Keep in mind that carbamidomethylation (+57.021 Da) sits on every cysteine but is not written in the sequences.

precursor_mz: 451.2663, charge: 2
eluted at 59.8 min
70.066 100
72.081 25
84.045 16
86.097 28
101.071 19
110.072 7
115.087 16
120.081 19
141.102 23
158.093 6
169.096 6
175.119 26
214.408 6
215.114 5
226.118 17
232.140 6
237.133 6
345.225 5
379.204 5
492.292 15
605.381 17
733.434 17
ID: APQLLFGR
Estimated probability: 99%
Alternative assignments: none found
Calculated mass: 900.5181 Da | Precursor mass error: -0.1 ppm | Explained intensity: 84% | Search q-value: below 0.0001 | Neutral mass: 900.518 Da
Peak identities:
imm(P)	70.066
imm(L/I)	86.097
y_1	175.119
a_2	141.102
imm(Q)	101.071
imm(F)	120.081
int PQ	226.118
y_5	605.381
y_6	733.434
imm(Q-17)	84.045
y_4	492.292
y_1-17	158.093
b_2	169.096
y_2	232.140
y_3	379.204
y_2-17	215.114

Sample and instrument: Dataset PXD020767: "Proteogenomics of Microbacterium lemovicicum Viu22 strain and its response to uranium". Species: Microbacterium sp. LEw-1055. Conditions of this sample: strain: Viu22. Digestion of the proteins employed trypsin. The mass spectrometer used for acquisition was Q Exactive HF.